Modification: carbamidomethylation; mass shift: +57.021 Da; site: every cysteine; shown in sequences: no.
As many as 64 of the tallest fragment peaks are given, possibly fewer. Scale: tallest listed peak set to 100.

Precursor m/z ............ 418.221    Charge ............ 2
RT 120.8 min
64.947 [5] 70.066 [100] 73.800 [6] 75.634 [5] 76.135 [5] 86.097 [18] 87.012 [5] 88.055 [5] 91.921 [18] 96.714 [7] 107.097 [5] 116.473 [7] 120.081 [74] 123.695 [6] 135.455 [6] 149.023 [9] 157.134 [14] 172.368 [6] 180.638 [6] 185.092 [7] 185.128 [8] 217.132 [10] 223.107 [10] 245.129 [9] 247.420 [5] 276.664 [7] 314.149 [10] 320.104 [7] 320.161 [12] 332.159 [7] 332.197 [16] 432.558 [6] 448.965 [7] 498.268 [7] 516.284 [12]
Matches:
  LAFPSPFG (probable, 90%)
Modifications: none
Monoisotopic mass: 834.4276 Da
Explained intensity: 70%
Bond coverage: 4 of 7
Source protein: Sequestosome-1 (SQSTM1, Q13501)
Position in protein: 166-173
Precursor neutral mass: 834.427 Da
Peptide ends: one end was not made by the enzyme
Peak annotations:
64.947 [5](none) 70.066 [100](imm(P)) 73.800 [6](none) 75.634 [5](none) 76.135 [5](none) 86.097 [18](imm(L/I)) 87.012 [5](none) 88.055 [5](none) 91.921 [18](none) 96.714 [7](none) 107.097 [5](none) 116.473 [7](none) 120.081 [74](imm(F)) 123.695 [6](none) 135.455 [6](none) 149.023 [9](none) 157.134 [14](a_2) 172.368 [6](none) 180.638 [6](none) 185.092 [7](internal PS) 185.128 [8](b_2) 217.132 [10](internal FP-CO) 223.107 [10](y_2) 245.129 [9](internal FP) 247.420 [5](none) 276.664 [7](none) 314.149 [10](internal FPS-H2O) 320.104 [7](none) 320.161 [12](y_3) 332.159 [7](internal FPS) 332.197 [16](b_3) 432.558 [6](none) 448.965 [7](none) 498.268 [7](b_5-H2O) 516.284 [12](b_5)

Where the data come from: The sample comes from Homo sapiens. R-catcher pull-down; lysis in guanidine with TCEP and chloroacetamide; tryptic digestion; high-pH RPLC fractionation concatenated to 12 fractions; nano-LC C18 50 cm, Q Exactive, data-dependent MS/MS. The sample: material: cell line lysate, R-catcher-enriched proteins; treatment: R-catcher pull-down (N-terminal arginylation binder); extract: whole-protein tryptic digest, high-pH RPLC fractionated; fraction: high-pH fraction 12. Cleavage enzyme: trypsin. Instrument used: Q Exactive. Fragmentation used: HCD.